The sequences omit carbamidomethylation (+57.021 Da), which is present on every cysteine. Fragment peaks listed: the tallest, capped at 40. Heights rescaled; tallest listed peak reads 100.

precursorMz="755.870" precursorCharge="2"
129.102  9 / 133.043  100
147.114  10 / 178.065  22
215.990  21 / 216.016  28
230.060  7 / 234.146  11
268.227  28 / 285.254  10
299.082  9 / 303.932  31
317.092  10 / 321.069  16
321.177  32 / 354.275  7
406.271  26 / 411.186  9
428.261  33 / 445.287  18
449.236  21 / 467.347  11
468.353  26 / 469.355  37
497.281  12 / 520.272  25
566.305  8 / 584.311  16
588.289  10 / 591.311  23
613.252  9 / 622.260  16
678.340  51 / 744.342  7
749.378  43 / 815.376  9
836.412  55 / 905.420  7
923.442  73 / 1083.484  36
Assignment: (myr)-GCCSSASAAQSSK
Match probability: 90%
Modifications: myristoylation on the N-terminus; Theoretical neutral mass: 1509.7167 Da; Share of listed intensity explained: 67%; Bond coverage: 12 of 12; Protein's organism: Mus musculus
Labelled peaks: y1-H2O (129.102), imm C(cam) (133.043), y1 (147.114), y2 (234.146), b1 (268.227), int(CC) (321.069), y3 (321.177), b2 (428.261), y4 (449.236), y5 (520.272), b3 (588.289), y6 (591.311), y12-H2O 2+ (613.252), y12 2+ (622.260), y7 (678.340), b5-H2O (744.342), y8 (749.378), b6-H2O (815.376), y9 (836.412), y10-H2O (905.420), y10 (923.442), y11 (1083.484)

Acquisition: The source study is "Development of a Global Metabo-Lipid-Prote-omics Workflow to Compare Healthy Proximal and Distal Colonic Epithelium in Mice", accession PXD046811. Sample origin: Mus musculus. Experimental condition: genotype: wild type; health: healthy. enzyme=trypsin. Spectra were acquired by HCD fragmentation; the instrument was Q Exactive HF-X.